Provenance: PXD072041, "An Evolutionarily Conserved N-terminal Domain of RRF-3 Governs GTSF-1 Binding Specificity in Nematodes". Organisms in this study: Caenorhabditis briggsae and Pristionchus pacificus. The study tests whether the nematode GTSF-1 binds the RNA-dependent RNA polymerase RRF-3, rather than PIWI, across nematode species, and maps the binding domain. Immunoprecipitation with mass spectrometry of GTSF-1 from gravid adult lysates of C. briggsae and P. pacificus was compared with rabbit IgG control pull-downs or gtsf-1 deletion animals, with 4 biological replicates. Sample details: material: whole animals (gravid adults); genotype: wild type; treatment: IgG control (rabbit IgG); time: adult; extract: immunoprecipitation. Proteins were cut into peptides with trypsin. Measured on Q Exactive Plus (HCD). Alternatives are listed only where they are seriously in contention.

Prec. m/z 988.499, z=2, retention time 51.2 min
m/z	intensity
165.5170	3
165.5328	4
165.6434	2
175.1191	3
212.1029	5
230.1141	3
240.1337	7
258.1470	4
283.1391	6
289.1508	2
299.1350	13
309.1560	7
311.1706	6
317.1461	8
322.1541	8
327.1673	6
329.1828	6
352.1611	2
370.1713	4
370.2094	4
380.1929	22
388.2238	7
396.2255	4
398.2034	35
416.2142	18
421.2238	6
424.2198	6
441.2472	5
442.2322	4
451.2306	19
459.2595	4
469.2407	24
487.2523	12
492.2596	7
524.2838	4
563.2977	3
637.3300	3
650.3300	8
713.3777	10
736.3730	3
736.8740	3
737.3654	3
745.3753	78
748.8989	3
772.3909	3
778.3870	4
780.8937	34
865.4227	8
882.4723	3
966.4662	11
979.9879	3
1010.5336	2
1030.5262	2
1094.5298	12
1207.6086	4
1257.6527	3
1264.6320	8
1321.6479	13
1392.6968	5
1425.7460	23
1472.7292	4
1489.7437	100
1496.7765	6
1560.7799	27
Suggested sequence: ASASVAPAGGLQTSQSAAVM[Oxidation]R
Match confidence: very strong
PTMs: oxidation on M20
From protein: Unc-54 (WBGene00117763, A0A2A6B7G8)
Organism: Pristionchus pacificus
Residues the ladder does not order: A1-A3
Peak identities: 175.1191 is y1+, 212.1029 is b3-H2O+, 230.1141 is b3+, 240.1337 is internal APA, 258.1470 is internal ASV, 283.1391 is internal PAGG, 289.1508 is a4+, 299.1350 is b4-H2O+, 317.1461 is b4+, 322.1541 is y2+, 329.1828 is internal ASVA, 396.2255 is internal PAGGL, 398.2034 is b5-H2O+, 416.2142 is b5+, 421.2238 is y3+, 459.2595 is a6+, 469.2407 is b6-H2O+, 487.2523 is b6+, 492.2596 is y4+, 524.2838 is internal PAGGLQ, 563.2977 is y5+, 637.3300 is b8-H2O+, 650.3300 is y6+, 713.3777 is y15-CH4SO++, 736.3730 is y15-H2O++, 736.8740 is y15-H2O++ M+1, 745.3753 is y15++, 748.8989 is y16-CH4SO++, 778.3870 is y7+, 780.8937 is y16++, 865.4227 is y8+, 882.4723 is b11+, 966.4662 is y9+, 979.9879 is precursor-NH3++, 1010.5336 is b12+, 1030.5262 is y10-CH4SO+, 1094.5298 is y10+, 1207.6086 is y11+, 1257.6527 is y13-CH4SO+, 1264.6320 is y12+, 1321.6479 is y13+, 1392.6968 is y14+, 1425.7460 is y15-CH4SO+, 1472.7292 is y15-NH3+, 1489.7437 is y15+, 1496.7765 is y16-CH4SO+, 1560.7799 is y16+